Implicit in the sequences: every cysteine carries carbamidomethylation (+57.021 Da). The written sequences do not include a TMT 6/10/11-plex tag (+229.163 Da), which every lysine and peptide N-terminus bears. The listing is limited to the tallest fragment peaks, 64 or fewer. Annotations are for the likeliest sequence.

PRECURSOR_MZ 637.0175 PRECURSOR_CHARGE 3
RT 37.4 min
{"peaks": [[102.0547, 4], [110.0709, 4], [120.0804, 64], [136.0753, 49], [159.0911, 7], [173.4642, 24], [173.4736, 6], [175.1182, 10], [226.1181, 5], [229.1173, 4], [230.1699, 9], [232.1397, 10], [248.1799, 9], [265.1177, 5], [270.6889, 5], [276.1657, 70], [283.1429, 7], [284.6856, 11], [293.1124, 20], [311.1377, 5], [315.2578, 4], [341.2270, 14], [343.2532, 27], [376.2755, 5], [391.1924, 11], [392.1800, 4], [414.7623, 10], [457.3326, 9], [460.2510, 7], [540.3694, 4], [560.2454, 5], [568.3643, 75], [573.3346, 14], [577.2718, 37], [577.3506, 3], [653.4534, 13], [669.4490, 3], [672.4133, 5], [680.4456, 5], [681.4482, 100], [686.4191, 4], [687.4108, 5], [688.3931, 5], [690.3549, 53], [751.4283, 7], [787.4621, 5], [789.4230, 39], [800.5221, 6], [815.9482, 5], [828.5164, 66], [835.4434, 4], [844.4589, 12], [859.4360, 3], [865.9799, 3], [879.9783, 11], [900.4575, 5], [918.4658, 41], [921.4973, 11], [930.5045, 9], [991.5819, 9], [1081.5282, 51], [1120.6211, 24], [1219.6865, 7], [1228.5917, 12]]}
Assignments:
y1 175.1182
y2 276.1657
y3 391.1924
y4 577.2718
y5 690.3549
y6 789.4230
y7 918.4658
y8 1081.5282
y9 1228.5917
b1 343.2532
b3 568.3643
b4 681.4482
b5 828.5164
b6 991.5819
b7 1120.6211
b8 1219.6865
y4-NH3 560.2454
y7-H2O 900.4575
a1 315.2578
a3 540.3694
a4 653.4534
a5 800.5221
int(PQ) 226.1181
int(EV) 229.1173
int(YE-CO) 265.1177
int(FY-CO) 283.1429
int(YE) 293.1124
int(FY) 311.1377
int(YEV) 392.1800
Imm-E 102.0547
Imm-F 120.0804
Imm-Y 136.0753
Imm-W 159.0911
whole tag 230.1699
Shortlist:
- LPQLFYEVIWDTR	99%
Mods: only the fixed ones; Monoisotopic mass: 1908.0348 Da; Precursor mass error: -2.2 ppm; Cleavages seen: 11 of 12; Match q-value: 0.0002

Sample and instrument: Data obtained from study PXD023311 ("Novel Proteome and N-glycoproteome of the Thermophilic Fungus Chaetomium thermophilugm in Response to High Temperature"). The origin of the sample is Thermochaetoides thermophila. Recorded for this sample: strain: CGMCC 3.17990; material: mycelium; medium: CCM medium; time: 3 days growth; temperature: 30, 50 and 55 °C mixed in one TMT set; fraction: 3. The peptides come from proteins digested with trypsin. Instrument and fragmentation method: Q Exactive Plus, HCD.